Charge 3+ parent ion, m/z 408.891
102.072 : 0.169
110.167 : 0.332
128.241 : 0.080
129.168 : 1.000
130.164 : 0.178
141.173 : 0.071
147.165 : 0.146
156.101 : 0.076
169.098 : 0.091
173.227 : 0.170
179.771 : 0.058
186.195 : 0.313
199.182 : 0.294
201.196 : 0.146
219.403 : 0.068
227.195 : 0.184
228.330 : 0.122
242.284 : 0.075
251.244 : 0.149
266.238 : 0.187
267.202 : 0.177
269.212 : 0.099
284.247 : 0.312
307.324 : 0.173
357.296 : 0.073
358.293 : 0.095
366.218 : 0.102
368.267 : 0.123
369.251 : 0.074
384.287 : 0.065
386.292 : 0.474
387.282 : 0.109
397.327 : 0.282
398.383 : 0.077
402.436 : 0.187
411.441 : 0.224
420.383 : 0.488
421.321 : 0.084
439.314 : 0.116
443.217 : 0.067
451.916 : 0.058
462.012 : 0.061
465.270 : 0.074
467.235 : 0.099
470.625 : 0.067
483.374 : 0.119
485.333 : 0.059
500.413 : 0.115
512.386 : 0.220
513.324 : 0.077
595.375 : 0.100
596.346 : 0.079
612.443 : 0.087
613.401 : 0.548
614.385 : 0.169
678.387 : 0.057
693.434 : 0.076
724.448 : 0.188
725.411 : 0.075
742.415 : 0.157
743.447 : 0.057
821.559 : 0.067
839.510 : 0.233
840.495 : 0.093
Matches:
1) GKVTPETDLHK | uncertain
Neutral mass: 1223.651 Da
Fragment ions:
169.098  b2-NH3+

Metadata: Sample conditions: run type: standard. How were the ions fragmented? By HCD. The peptides are synthetic standards.